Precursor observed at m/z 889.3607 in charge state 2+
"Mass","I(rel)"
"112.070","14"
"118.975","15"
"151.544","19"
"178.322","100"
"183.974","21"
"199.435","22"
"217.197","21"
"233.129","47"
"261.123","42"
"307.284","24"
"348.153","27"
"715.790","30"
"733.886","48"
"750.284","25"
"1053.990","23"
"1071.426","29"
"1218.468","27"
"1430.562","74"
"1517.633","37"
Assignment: PYSPDFNEDYC[+125.0477]FR, 90%
Modified residues: N-ethylmaleimide on C11
Elemental formula: C81H104N18O26S
Monoisotopic mass: 1776.7090 Da
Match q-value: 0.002
Measured neutral mass: 1776.707 Da
Peaks accounted for: 233.129 a(2) | 261.123 b(2) | 348.153 b(3) | 715.790 y(10)++ | 750.284 y(11)-H2O++ | 1071.426 y(7) | 1218.468 y(8) | 1430.562 y(10)

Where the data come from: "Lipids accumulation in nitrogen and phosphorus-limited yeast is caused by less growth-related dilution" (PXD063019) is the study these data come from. Species in the dataset: Yarrowia lipolytica and Rhodotorula toruloides. Experimental condition: strain: IFO0880; material: cells; method: label-free data-dependent acquisition, Orbitrap Fusion Lumos. Enzyme: trypsin. The peptide ions were fragmented by HCD.